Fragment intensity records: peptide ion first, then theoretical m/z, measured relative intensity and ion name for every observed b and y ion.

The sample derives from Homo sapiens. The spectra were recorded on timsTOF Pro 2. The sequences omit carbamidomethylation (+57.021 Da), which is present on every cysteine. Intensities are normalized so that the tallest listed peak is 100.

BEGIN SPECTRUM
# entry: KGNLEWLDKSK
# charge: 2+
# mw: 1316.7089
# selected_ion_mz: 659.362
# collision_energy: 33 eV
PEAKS
234.145=100% [y2];
300.167=74% [b3];
362.240=56% [y3];
413.251=59% [b4];
477.267=48% [y4];
542.293=73% [b5];
590.351=42% [y5];
728.373=38% [b6];
776.430=57% [y6];
841.457=16% [b7];
905.473=62% [y7];
956.484=59% [b8];
1018.557=44% [y8];
1084.579=41% [b9];
1171.611=8% [b10];
1189.621=15% [y10]
END SPECTRUM

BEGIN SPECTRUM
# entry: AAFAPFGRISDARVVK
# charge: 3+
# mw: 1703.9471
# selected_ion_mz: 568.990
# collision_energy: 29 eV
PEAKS
290.150=8% [b3];
361.187=3% [b4];
458.240=6% [b5];
501.351=4% [y4];
550.830=8% [y10^2];
572.388=7% [y5];
624.365=5% [y11^2];
672.891=100% [y12^2];
708.410=9% [y13^2];
774.447=6% [y7];
781.944=21% [y14^2];
817.462=4% [y15^2];
887.531=4% [y8];
1133.574=5% [b11]
END SPECTRUM

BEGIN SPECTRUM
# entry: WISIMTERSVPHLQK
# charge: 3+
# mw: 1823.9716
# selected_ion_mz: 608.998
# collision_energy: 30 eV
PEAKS
275.171=26% [y2];
300.171=25% [b2];
387.203=24% [b3];
388.255=14% [y3];
525.314=26% [y4];
597.833=24% [y10^2];
602.313=13% [b10^2];
622.367=54% [y5];
663.353=24% [y11^2];
719.369=23% [b12^2];
719.895=69% [y12^2];
732.375=40% [b6];
763.411=73% [y13^2];
819.953=100% [y14^2];
839.940=28% [b14^2];
1017.519=14% [b8];
1203.619=13% [b10];
1325.699=20% [y11]
END SPECTRUM

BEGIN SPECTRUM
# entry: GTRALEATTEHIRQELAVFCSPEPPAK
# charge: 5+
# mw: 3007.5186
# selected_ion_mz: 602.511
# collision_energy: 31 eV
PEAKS
315.203=47% [y3];
319.679=80% [y6^2];
412.255=80% [y4];
515.762=63% [b10^2];
541.298=49% [y5];
584.291=71% [b11^2];
601.797=63% [y11^2];
628.341=40% [b6];
638.351=85% [y6];
725.383=56% [y7];
885.413=53% [y8];
903.977=88% [b16^2];
939.495=100% [b17^2];
989.029=89% [b18^2];
990.012=53% [y17^2];
1030.516=36% [b10];
1062.563=72% [b19^2];
1142.579=43% [b20^2]
END SPECTRUM

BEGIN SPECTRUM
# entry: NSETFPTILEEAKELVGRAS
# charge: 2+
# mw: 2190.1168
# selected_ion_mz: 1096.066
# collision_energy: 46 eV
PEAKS
331.125=63% [b3];
432.173=18% [b4];
579.241=60% [b5];
602.362=49% [y6];
731.405=62% [y7];
859.500=68% [y8];
930.537=57% [y9];
1301.706=100% [y12];
1414.790=57% [y13];
1460.727=7% [b13];
1612.891=7% [y15]
END SPECTRUM

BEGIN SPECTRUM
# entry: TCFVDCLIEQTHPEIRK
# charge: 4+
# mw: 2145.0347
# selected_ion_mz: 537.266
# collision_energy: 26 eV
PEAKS
262.086=13% [b2];
390.230=18% [y6^2];
409.154=17% [b3];
416.298=12% [y3];
440.754=20% [y7^2];
504.783=10% [y8^2];
508.222=9% [b4];
545.341=6% [y4];
569.304=59% [y9^2];
623.249=37% [b5];
625.846=100% [y10^2];
642.393=31% [y5];
682.388=46% [y11^2];
762.404=25% [y12^2];
779.452=1% [y6];
783.280=27% [b6];
819.917=11% [y13^2];
869.451=12% [y14^2];
880.500=14% [y7];
896.364=9% [b7];
1008.559=9% [y8]
END SPECTRUM

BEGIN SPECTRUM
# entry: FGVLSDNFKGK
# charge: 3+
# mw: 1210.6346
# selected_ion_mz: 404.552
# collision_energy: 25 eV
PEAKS
204.134=42% [y2];
332.229=37% [y3];
454.745=52% [y8^2];
479.298=38% [y4];
593.341=28% [y5];
708.367=68% [y6];
795.400=100% [y7];
908.484=19% [y8]
END SPECTRUM

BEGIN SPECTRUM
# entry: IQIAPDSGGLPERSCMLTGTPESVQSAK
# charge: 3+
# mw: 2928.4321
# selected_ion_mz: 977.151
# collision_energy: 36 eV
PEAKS
242.150=100% [b2];
355.234=79% [b3];
426.271=85% [b4];
667.857=92% [b13^2];
725.383=40% [b7];
782.404=82% [b8];
839.426=47% [b9];
845.436=69% [y8];
913.450=62% [b17^2];
946.484=55% [y9];
952.510=50% [b10];
963.974=67% [b18^2];
989.472=73% [y18^2];
1003.505=55% [y10];
1043.009=35% [b20^2];
1104.553=21% [y11];
1146.552=87% [y22^2];
1156.057=53% [b22^2];
1252.591=72% [y24^2];
1288.110=61% [y25^2];
1344.652=71% [y26^2]
END SPECTRUM

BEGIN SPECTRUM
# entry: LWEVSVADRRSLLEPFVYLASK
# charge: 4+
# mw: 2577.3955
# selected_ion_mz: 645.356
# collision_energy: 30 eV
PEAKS
300.171=40% [b2];
305.182=62% [y3];
418.266=47% [y4];
462.763=100% [y8^2];
581.329=20% [y5];
680.398=38% [y6];
683.884=60% [y12^2];
763.428=53% [b13^2];
827.466=31% [y7];
827.949=76% [b14^2];
839.986=81% [y14^2];
876.476=57% [b15^2];
924.519=31% [y8];
950.010=83% [b16^2];
999.544=51% [b17^2];
1081.076=45% [b18^2]
END SPECTRUM

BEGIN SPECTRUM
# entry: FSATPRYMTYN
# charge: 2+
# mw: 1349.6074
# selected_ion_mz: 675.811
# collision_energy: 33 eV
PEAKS
235.108=87% [b2];
296.124=100% [y2];
306.145=48% [b3];
407.193=78% [b4];
944.429=80% [y7];
954.450=43% [b8];
1045.477=23% [y8];
1055.498=54% [b9];
1116.514=25% [y9];
1203.546=78% [y10];
1218.561=61% [b10]
END SPECTRUM

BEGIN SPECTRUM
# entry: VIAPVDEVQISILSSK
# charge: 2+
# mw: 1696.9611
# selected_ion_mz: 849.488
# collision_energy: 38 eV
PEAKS
284.197=100% [b3];
321.177=65% [y3];
381.250=63% [b4];
434.261=89% [y4];
480.318=79% [b5];
547.345=65% [y5];
595.345=76% [b6];
634.377=100% [y6];
724.388=55% [b7];
747.461=47% [y7];
823.456=72% [b8];
875.520=55% [y8];
951.515=14% [b9];
974.588=67% [y9];
1064.599=60% [b10];
1103.631=49% [y10];
1151.631=24% [b11];
1218.658=16% [y11];
1317.726=55% [y12];
1414.779=21% [y13];
1485.816=35% [y14]
END SPECTRUM

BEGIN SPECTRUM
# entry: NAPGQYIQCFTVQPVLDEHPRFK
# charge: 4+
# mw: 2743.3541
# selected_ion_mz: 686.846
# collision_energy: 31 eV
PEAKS
283.140=27% [b3];
468.220=40% [b5];
521.277=12% [y8^2];
547.335=59% [y4];
619.338=100% [y10^2];
631.283=67% [b6];
683.367=29% [y11^2];
684.394=28% [y5];
732.902=49% [y12^2];
744.367=31% [b7];
783.425=69% [y13^2];
813.437=50% [y6];
856.960=25% [y14^2];
872.426=34% [b8];
928.464=34% [y7];
936.975=29% [y15^2];
1001.004=27% [y16^2];
1032.457=14% [b9];
1041.548=20% [y8];
1057.546=26% [y17^2];
1139.078=18% [y18^2];
1140.616=25% [y9];
1179.525=14% [b10];
1231.618=20% [y20^2];
1237.669=27% [y10];
1365.727=16% [y11]
END SPECTRUM